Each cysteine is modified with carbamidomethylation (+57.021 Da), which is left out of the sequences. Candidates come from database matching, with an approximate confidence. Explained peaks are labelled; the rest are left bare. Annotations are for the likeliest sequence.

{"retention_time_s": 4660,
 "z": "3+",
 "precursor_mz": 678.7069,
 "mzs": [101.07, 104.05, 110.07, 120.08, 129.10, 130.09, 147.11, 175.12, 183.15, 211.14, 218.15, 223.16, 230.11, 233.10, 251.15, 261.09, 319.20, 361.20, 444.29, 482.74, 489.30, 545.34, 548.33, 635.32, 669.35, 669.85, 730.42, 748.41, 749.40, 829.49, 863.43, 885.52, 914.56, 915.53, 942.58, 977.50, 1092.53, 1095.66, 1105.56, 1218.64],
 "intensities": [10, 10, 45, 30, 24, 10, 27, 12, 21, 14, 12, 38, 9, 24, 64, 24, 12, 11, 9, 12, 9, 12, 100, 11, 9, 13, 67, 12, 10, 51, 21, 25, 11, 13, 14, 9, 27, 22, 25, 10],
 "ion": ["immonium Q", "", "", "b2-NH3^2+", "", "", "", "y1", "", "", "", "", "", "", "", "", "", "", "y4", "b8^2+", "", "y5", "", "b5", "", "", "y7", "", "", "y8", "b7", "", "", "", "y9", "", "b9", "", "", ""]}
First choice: VRDTYLDTQIVGQTGVIR, probability 99%
Elemental formula: C88H148N26O29 | Theoretical neutral mass: 2033.0906 Da | Matched intensity: 31% | Protein: Transcription elongation factor SPT5 (Supt5h, O55201) | Location: 982-999
Another precursor seems to contribute: HLQDLMEGLTAK (2+, m/z 678.35): y1 147.11, y2 218.15, b2 251.15, y3 319.20, y5 489.30, y9 977.50, y10 1105.56, y11 1218.64

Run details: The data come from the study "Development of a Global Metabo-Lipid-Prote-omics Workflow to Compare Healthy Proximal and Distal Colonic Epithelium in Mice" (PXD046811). Organism of origin: Mus musculus. Recorded for this sample: genotype: wild type; health: healthy. The peptides come from proteins digested with trypsin. Data were collected with HCD fragmentation on Q Exactive HF-X.